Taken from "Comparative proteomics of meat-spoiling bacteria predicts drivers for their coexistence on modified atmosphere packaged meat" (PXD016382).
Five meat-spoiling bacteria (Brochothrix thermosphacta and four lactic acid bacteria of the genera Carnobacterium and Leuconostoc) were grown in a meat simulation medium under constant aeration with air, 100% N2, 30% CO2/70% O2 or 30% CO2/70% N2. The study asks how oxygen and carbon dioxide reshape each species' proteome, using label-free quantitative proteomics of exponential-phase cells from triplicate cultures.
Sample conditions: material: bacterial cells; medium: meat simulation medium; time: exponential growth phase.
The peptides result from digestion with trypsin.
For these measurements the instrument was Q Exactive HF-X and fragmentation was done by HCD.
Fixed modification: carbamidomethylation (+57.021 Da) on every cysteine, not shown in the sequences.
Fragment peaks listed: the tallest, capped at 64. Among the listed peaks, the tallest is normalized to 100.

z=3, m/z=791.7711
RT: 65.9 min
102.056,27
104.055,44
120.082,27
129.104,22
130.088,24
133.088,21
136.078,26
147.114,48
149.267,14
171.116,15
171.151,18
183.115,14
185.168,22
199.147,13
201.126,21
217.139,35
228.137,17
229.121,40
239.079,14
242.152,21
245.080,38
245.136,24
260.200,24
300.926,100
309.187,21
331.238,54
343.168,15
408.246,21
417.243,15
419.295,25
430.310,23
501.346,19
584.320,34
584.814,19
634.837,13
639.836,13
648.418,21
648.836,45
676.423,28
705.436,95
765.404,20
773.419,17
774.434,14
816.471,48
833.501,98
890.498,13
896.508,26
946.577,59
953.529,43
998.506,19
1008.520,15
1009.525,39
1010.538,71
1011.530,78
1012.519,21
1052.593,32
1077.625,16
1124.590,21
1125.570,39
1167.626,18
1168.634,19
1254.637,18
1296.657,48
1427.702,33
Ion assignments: 102.056 E immonium; 104.055 M immonium; 120.082 F immonium; 129.104 y1-H2O; 130.088 y1-NH3; 136.078 Y immonium; 147.114 y1; 171.116 int. GL; 171.151 a2; 199.147 b2; 217.139 int. MI-CO; 228.137 int. GIG; 242.152 int. IQ; 245.080 int. DE; 245.136 int. MI; 260.200 y2; 331.238 y3; 430.310 y4; 501.346 y5; 584.320 b12++; 639.836 b13-H2O++; 648.418 y6; 648.836 b13++; 676.423 b7; 705.436 y7; 816.471 y8-NH3; 833.501 y8; 896.508 b9; 946.577 y9; 953.529 b10; 1052.593 b11; 1077.625 y10; 1167.626 b12; 1168.634 b12 isotope; 1296.657 b13; 1427.702 b14
Candidates, best first:
1) VVGLHGIGYGVDEMIQGFAVAIK: 0.99
Mods: none
Elemental formula: C109H173N27O30S
Calculated monoisotopic mass: 2372.2562 Da
Share of listed intensity explained: 61%
Backbone bonds with an ion: 16 of 22
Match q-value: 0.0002
Protein match: Glutathione reductase (gorA, A0AAW8R582)
Protein positions: 401-423
Species: Carnobacterium divergens
Measured neutral mass: 2372.291 Da
Residues the ladder does not order: G3-I7, G8-Y9